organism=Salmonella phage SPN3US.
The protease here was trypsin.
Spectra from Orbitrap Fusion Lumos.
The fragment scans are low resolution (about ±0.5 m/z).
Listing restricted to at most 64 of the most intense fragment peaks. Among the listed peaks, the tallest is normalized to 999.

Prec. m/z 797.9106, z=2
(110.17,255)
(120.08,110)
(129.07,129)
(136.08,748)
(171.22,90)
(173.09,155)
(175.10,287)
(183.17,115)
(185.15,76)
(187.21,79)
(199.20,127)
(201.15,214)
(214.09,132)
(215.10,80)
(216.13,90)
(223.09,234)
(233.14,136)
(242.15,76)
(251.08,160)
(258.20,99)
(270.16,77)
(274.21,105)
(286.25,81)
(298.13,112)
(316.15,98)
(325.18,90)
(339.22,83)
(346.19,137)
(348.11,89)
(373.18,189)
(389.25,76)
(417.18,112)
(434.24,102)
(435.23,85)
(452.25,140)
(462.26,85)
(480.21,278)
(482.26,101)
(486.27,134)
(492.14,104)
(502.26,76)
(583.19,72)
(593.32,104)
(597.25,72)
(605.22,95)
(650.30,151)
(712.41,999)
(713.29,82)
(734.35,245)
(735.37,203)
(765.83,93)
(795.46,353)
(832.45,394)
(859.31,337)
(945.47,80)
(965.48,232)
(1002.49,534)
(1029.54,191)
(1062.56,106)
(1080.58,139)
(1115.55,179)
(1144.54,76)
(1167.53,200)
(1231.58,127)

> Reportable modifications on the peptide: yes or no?
Yes, the peptide is modified: oxidation on M8.

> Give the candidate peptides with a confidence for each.
1. ISYSDGIM[+15.9949]PELVVR	99%

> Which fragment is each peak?
175.10 = y(1) +R, 274.21 = y(2) +V, 373.18 = y(3) +V, 486.27 = y(4) +L, 712.41 = y(6) +PE, 859.31 = y(7) +M[+15.9949], 1029.54 = y(9) +GI, 1144.54 = y(10) +D, 1231.58 = y(11) +S, 201.15 = b(2) +IS, 597.25 = y(5)-18, 183.17 = b(2)-18, 346.19 = b(3)-18, 605.22 = b(6)-18, 173.09 = a(2), 136.08 = imm(Y), 713.29 = y(6) isotope